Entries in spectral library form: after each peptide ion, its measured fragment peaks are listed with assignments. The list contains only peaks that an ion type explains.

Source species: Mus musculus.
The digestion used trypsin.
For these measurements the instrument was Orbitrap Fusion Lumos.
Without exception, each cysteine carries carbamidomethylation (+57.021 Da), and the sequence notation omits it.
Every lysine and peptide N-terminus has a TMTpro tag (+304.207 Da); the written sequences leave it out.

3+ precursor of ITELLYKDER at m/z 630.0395
136.08	12	Imm-Y
175.12	31	y1
286.15	4	y2-H2O
287.13	4	y2-NH3
304.16	100	y2
305.21	29	intact tag
390.30	13	a1
418.30	27	b1
419.19	5	y3
519.35	10	b2
648.39	25	b3
711.40	8	internal YKD
761.47	23	b4
851.49	4	y4
874.55	14	b5
997.53	5	y5-NH3
1014.55	12	y5
1037.62	5	b6
1127.64	9	y6
1240.72	9	y7
1369.76	6	y8
1452.79	4	y9-H2O
1470.81	31	y9
1584.94	21	b8
1888.10	47	precursor
How sure: confident

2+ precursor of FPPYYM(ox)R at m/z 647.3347
112.09	4	Imm-R-NH3
120.08	6	Imm-F
136.08	29	Imm-Y
157.11	4	y1-H2O
158.09	8	y1-NH3
175.12	39	y1
258.16	5	y2-CH4SO
305.21	28	intact tag
421.22	6	y3-CH4SO
424.29	45	a1
452.28	100	b1
549.33	7	b2
615.33	60	precursor-CH4SO++
681.33	12	y5-CH4SO
778.39	83	y6-CH4SO
781.46	10	a4
809.45	16	b4
842.39	4	y6
944.52	9	a5
972.51	4	b5
1101.53	17	b6-H2O
How sure: fairly confident

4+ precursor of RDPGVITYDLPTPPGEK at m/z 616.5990
136.08	16	Imm-Y
155.08	8	internal PG
171.11	6	internal PT-CO
181.10	7	internal PT-H2O
195.11	2	internal PP
199.11	3	internal PT
213.09	2	internal DP
215.14	2	internal IT
237.12	3	internal TY-CO
254.15	3	internal PGV
265.12	2	internal TY
279.10	2	internal YD
284.12	4	internal PGE
288.67	3	b2++
305.21	16	intact tag
380.14	3	internal TYD
381.18	3	internal PPGE
451.32	28	y1
471.79	6	b6++
559.32	4	b2-NH3
562.35	2	y2-H2O
576.34	12	b2
580.36	10	y2
619.37	2	y3-H2O
637.38	25	y3
652.35	2	b9-H2O++
713.39	3	b4-NH3
734.44	56	y4
801.49	11	a5
812.46	5	b5-NH3
829.48	11	b5
831.49	29	y5
914.57	3	a6
942.57	3	b6
1025.60	8	b7-H2O
1043.61	14	b7
1178.69	3	a8
1206.68	7	b8
1321.70	100	b9
1434.79	7	b10
How sure: confident